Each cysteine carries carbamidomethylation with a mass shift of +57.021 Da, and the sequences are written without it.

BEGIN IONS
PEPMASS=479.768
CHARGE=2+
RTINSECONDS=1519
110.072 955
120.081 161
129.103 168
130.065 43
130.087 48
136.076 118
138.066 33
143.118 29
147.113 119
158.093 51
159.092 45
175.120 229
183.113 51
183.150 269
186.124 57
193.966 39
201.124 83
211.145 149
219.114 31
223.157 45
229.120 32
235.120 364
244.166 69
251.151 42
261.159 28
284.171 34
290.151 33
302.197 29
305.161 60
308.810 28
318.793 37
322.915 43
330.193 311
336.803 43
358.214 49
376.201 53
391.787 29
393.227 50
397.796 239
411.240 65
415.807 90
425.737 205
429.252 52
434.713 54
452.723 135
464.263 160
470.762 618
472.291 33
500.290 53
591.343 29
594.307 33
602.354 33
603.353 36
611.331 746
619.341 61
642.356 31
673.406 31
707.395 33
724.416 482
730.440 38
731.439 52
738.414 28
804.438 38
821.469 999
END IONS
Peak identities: {"175.12": "y1", "393.23": "y3", "464.26": "y4", "611.33": "y5", "724.42": "y6", "821.47": "y7", "411.24": "y7 2+", "235.12": "b2", "158.09": "y1-NH3", "305.16": "y2-NH3", "376.20": "y3-NH3", "594.31": "y5-NH3", "707.40": "y6-NH3", "804.44": "y7-NH3", "330.19": "b3-H2O", "619.34": "b6-H2O", "470.76": "parent-H2O 2+", "183.15": "PL-CO internal", "211.15": "PL internal", "219.11": "FA internal", "261.16": "LF internal", "290.15": "FAA internal", "358.21": "PLF internal", "429.25": "PLFA internal", "500.29": "PLFAA internal", "110.07": "H immonium", "120.08": "F immonium"}
Best match: HPLFAAFR (prob. 99%)
Chemical formula: C47H67N13O9

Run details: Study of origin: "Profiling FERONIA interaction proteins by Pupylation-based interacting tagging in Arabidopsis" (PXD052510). The sample analysed here came from Arabidopsis thaliana. Anti-FLAG immunoprecipitation of pupylated proteins, SDS-PAGE, in-gel trypsin digestion, C18 tip cleanup; Easy-nLC 1200 C18 42-min gradient, Orbitrap Fusion Lumos DDA, label-free quantification in Proteome Discoverer 2.2. Sample details: strain: Col-0; extract: anti-FLAG immunoprecipitation of pupylated proteins. Enzyme used for proteolysis: trypsin. Fragmentation by HCD; spectra measured on Orbitrap Fusion Lumos.